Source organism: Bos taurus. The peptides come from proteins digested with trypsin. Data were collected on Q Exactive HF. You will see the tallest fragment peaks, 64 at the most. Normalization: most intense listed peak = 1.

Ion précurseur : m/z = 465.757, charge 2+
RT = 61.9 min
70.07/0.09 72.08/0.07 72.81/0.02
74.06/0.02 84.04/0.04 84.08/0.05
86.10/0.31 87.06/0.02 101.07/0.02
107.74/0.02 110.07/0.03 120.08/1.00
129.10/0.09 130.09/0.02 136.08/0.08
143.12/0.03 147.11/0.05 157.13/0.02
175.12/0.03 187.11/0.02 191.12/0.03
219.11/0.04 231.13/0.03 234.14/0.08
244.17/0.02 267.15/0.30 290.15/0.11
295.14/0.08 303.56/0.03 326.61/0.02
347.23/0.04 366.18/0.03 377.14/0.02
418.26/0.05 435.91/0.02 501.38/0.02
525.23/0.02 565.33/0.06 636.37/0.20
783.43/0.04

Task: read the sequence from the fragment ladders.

Neutral mass 929.499 Da (precursor m/z 465.757, 2+).

y fragments, read from the C-terminus, starting with one water and one proton (19.018):
y1 147.11: +128.09 = K
y2 234.14: +87.03 = S
y3 347.23: +113.09 = L/I
y4 418.26: +71.03 = A
y5 565.33: +147.07 = F
y6 636.37: +71.04 = A
y7 783.43: +147.06 = F
End of the y ladder to MH+: 147.08 = F

The b ions, taken from the N-terminus, build up from a proton (1.007):
b2 295.14: +294.13 = perhaps F + F
b3 366.18: +71.04 = A

With a calculated mass of 929.501 Da, FFAFALSK is the matched peptide. Caveat: nothing in these steps tells L from I.

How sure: 99%
Fragment matches: Imm-K-NH3 at 84.08, Imm-L/I at 86.10, Imm-F at 120.08, y1-H2O at 129.10, y1-NH3 at 130.09, y1 at 147.11, FA-CO internal at 191.12, FA internal at 219.11, y2 at 234.14, a2 at 267.15, AFA internal at 290.15, b2 at 295.14, y3 at 347.23, b3 at 366.18, y4 at 418.26, y5 at 565.33, y6 at 636.37, y7 at 783.43